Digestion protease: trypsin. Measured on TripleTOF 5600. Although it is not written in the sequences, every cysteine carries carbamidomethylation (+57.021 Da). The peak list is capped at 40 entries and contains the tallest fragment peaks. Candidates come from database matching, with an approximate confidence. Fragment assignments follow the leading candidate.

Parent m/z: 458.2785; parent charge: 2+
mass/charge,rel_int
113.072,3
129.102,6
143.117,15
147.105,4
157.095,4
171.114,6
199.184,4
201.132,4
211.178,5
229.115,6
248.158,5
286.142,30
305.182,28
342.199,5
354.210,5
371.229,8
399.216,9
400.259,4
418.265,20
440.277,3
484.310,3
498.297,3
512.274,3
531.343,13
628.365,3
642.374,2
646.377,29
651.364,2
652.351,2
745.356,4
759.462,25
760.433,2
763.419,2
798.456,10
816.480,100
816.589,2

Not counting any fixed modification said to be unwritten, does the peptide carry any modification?
No, there is none to report.

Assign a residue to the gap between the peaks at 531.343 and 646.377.
The residue matching the gap of 115.034 is aspartate (D), residue mass 115.027.

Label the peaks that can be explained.
248.158 (y2 +TK) | 305.182 (y3 +G) | 418.265 (y4 +L) | 531.343 (y5 +L) | 646.377 (y6 +D) | 759.462 (y7 +L) | 816.480 (y8 +G) | 157.095 (b2 +VG) | 498.297 (b5 +LDL) | 400.259 (y4-H2O) | 628.365 (y6-H2O) | 371.229 (y7-H2O(2+)) | 129.102 (a2) | 143.117 (int(GL-CO)) | 171.114 (int(GL)) | 342.199 (int(LDL))

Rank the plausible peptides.
VGLDLLGTK
Confidence: 0.99

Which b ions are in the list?
b2 and b5.

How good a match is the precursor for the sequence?
Calculated m/z 458.2791 implies an error of -1.3 ppm.